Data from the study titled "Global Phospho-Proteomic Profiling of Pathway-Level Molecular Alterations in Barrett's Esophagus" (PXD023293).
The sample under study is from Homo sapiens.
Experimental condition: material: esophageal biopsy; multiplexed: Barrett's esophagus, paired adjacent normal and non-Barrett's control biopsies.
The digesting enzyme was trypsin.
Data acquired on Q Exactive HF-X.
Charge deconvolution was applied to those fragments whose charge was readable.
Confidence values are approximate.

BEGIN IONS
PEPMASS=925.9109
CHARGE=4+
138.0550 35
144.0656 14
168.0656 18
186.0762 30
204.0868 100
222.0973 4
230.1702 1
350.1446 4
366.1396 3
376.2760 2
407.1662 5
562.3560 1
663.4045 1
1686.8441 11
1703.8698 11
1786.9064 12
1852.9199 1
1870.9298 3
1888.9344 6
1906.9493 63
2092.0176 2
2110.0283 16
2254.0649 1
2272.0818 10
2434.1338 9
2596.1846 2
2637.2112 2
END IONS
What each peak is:
  138.0550 oxonium HexNAc fragment
  144.0656 oxonium HexNAc fragment
  168.0656 oxonium HexNAc-2H2O
  186.0762 oxonium HexNAc-H2O
  204.0868 oxonium HexNAc
  230.1702 tag ion
  366.1396 oxonium HexHexNAc
  376.2760 y1
  562.3560 y2
  663.4045 y3
  1703.8698 Y0
  1906.9493 Y1
  2110.0283 Y2
  2272.0818 Y3
  2434.1338 Y4
  2596.1846 Y5
Rank 1: [+229.1629]-QGNNHTC[+57.0215]TWK[+229.1629] with an N-glycan of about 1997 Da, composition not settled, 90%
Precursor neutral mass: 3699.614 Da